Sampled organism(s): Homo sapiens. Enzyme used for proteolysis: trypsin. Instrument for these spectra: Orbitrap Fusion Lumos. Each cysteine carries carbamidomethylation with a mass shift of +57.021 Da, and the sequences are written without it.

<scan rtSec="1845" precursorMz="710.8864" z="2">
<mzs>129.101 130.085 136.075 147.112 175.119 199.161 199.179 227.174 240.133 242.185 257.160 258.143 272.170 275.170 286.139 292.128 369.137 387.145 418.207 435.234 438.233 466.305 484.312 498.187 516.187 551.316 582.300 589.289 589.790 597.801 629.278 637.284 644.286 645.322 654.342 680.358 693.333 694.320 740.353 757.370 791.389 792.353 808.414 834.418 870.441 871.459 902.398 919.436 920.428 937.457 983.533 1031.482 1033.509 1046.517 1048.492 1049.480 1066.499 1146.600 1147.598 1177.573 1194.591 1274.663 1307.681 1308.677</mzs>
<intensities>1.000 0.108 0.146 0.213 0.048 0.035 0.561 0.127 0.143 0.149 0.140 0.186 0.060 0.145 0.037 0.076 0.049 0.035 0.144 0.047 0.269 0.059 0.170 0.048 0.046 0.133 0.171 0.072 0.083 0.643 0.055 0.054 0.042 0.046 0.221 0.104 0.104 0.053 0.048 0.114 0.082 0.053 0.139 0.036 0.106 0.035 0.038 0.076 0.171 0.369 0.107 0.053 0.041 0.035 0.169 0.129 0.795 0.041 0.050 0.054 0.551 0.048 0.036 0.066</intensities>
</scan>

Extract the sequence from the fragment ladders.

The uncharged mass of the precursor at m/z 710.8864 (2+) is 1419.758 Da.

Series: y; read from: C-terminus; start: water plus a proton (19.018):
y1 147.112: +128.094 = K
y2 275.170: +128.058 = Q
y3 438.233: +163.063 = Y
y4 551.316: +113.083 = L/I
y5 680.358: +129.042 = E
y6 808.414: +128.056 = Q
y7 937.457: +129.043 = E
y8 1066.499: +129.042 = E
y9 1194.591: +128.092 = K
y10 1307.681: +113.090 = L/I
Delta mass, final y ion to intact peptide (MH+): 113.08 = L/I

b ions in order from the N-terminus, measured from a proton (1.007):
b2 227.174: +226.167 = perhaps L/I + L/I
b4 484.312: +257.138 = a gap consistent with E + K, or R + T
b(n) 983.533: +499.221 = residues left unassigned
b(n) 1146.600: +163.067 = Y
b(n) 1274.663: +128.063 = Q
Step from the last b ion to MH+ less water: 128.09 = K

The sequence assigned to this spectrum is ILKEEQELYQK, and its computed mass is 1419.761 Da. Caveat: nothing in these steps tells L from I.

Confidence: almost certain, 99%
Peak annotations: 147.112 y1+, 275.170 y2+, 438.233 y3+, 551.316 y4+, 680.358 y5+, 808.414 y6+, 937.457 y7+, 1066.499 y8+, 1194.591 y9+, 597.801 y9++, 1307.681 y10+, 654.342 y10++, 227.174 b2+, 484.312 b4+, 983.533 b8+, 1146.600 b9+, 1274.663 b10+, 129.101 y1-H2O+, 130.085 y1-NH3+, 257.160 y2-H2O+, 258.143 y2-NH3+, 791.389 y6-NH3+, 920.428 y7-NH3+, 1048.492 y8-H2O+, 1049.480 y8-NH3+, 1177.573 y9-NH3+, 589.289 y9-NH3++, 466.305 b4-H2O+, 199.179 a2+, 242.185 int. LK, 292.128 int. YQ, 516.187 int. EEQE, 136.075 immonium Y, 589.790 y9-NH3++ 13C, 1147.598 b9+ 13C